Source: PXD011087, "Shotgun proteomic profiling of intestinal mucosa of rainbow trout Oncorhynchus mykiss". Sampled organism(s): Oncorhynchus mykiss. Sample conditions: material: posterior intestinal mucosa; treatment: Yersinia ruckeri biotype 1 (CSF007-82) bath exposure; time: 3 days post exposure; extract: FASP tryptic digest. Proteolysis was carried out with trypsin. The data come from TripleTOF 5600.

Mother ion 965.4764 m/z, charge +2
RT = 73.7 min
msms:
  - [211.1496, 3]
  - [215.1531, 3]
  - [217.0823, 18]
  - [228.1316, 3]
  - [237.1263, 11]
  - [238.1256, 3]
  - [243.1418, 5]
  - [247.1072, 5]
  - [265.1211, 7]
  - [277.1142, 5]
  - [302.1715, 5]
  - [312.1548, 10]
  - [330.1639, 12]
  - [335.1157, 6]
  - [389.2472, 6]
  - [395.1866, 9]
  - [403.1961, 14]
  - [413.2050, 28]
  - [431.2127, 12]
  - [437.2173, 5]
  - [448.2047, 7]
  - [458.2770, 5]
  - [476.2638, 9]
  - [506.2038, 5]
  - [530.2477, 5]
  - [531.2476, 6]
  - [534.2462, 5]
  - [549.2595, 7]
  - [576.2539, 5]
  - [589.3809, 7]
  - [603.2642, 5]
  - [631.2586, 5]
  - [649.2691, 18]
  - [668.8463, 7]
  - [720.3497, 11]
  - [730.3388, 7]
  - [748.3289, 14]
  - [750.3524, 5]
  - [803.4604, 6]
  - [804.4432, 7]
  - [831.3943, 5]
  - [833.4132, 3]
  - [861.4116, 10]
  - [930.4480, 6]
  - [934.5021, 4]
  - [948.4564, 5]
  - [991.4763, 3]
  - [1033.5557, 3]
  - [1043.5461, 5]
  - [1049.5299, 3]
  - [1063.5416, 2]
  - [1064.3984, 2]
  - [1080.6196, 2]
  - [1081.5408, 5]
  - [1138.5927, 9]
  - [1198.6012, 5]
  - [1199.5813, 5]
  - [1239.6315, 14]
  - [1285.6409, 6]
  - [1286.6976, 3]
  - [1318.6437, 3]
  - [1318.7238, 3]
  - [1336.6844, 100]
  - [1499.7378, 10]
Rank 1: TDITYPTGFMDVISIEK (confidence 99%)
Elemental formula: C87H136N18O29S | Calculated monoisotopic mass: 1928.9441 Da | Error: -3.0 ppm | Intensity explained: 57% | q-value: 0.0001 | Precursor neutral mass: 1928.938 Da | Order taken from the database: T1-D2, D11-I13, I15-K17
Assigned peaks:
- y3, 389.2472
- y4, 476.2638
- y7, 803.4604
- y8, 934.5021
- y9, 1081.5408
- y10, 1138.5927
- y11, 1239.6315
- y12, 1336.6844
- y12^2, 668.8463
- y13, 1499.7378
- b2, 217.0823
- b3, 330.1639
- b4, 431.2127
- y9-H2O, 1063.5416
- b3-H2O, 312.1548
- b4-H2O, 413.2050
- b8-H2O, 831.3943
- a3, 302.1715
- int. TY-H2O, 247.1072
- int. TY, 265.1211
- int. PTGF, 403.1961
- int. PTGFMD, 649.2691